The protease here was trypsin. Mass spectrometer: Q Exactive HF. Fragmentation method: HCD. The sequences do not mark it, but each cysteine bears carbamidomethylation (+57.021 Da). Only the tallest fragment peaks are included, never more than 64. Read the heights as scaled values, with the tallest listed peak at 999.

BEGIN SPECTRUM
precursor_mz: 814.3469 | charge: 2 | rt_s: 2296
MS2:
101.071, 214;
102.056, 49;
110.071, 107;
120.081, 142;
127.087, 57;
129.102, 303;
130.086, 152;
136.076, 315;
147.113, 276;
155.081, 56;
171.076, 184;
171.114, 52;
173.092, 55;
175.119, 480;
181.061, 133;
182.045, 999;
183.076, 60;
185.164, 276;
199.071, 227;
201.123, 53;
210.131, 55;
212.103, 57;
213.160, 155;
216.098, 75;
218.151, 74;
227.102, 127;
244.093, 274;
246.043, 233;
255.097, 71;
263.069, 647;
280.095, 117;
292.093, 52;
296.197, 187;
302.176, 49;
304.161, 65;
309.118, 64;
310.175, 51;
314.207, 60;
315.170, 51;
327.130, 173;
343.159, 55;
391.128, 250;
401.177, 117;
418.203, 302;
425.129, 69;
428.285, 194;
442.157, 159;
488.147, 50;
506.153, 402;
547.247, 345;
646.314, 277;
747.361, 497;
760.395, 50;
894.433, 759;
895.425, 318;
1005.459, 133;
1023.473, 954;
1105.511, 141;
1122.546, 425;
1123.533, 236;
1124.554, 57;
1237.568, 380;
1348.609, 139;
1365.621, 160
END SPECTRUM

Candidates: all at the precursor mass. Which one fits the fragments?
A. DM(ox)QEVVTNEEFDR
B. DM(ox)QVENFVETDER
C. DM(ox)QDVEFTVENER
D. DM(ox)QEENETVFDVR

Chosen: C (DM(ox)QDVEFTVENER). The matched b and y ions number 5 for A, 7 for B, 14 for C and 5 for D.

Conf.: 0.99
Fragment ions: 101.071 (imm(Q)), 102.056 (imm(E)), 120.081 (imm(F)), 175.119 (y1), 199.071 (b2-CH4SO), 201.123 (int TV), 216.098 (int QD-CO), 244.093 (int QD), 263.069 (b2), 304.161 (y2), 327.130 (b3-CH4SO), 343.159 (int QDV), 391.128 (b3), 401.177 (y3-NH3), 418.203 (y3), 442.157 (b4-CH4SO), 488.147 (b4-H2O), 506.153 (b4), 547.247 (y4), 646.314 (y5), 747.361 (y6), 894.433 (y7), 1005.459 (y8-H2O), 1023.473 (y8), 1105.511 (y9-NH3), 1122.546 (y9), 1237.568 (y10), 1348.609 (y11-NH3), 1365.621 (y11)